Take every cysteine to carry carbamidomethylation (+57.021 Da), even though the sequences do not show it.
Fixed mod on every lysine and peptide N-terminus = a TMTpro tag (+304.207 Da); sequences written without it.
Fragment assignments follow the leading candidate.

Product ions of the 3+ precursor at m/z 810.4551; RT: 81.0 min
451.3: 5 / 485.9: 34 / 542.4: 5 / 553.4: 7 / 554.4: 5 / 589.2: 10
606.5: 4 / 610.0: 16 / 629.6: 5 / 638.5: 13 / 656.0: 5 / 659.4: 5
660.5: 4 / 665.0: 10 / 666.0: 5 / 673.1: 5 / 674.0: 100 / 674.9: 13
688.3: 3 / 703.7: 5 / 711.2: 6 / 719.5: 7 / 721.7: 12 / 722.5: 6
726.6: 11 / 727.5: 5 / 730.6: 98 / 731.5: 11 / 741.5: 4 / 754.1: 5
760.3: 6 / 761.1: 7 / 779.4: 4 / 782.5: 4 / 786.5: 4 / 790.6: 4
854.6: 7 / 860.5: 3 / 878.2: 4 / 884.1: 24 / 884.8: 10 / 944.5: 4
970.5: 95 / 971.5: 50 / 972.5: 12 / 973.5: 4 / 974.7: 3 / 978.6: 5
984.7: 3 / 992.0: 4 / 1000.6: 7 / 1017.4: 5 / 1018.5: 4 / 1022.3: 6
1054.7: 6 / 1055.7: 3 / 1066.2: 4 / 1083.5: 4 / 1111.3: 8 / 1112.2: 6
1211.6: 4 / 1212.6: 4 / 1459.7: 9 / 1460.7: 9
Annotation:
970.5 y_8
485.9 y_8++
1083.5 y_9 +L
1211.6 y_11 +GA
726.6 y_13++ +QL
719.5 b_4
610.0 b_9++
638.5 b_10++ +G
674.0 b_11++ +A
1459.7 b_12 +L
730.6 b_12++
665.0 b_11-H2O++
721.7 b_12-H2O++
971.5 y_8 iso1
1212.6 y_11 iso1
1460.7 b_12 iso1
Putative peptide: TLSLSGNQLGALPPQLCSLR [probable]
Formula: C99[13C]7H182N28[15N]2O32S; Theoretical neutral mass: 2428.3433 Da; Mass error: +0.1 ppm; Explained intensity: 63%; Bond coverage: 6 of 19; Protein: Leucine-rich repeat-containing protein 57 (LRRC57, Q8N9N7); Residues: 112-131; Observed mass: 2428.343 Da

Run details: The specimen is from Homo sapiens. Enzymatic digestion was performed using trypsin. Fragmentation by CID; spectra measured on Orbitrap Eclipse. MS2 resolution: low (0.5 m/z tolerance).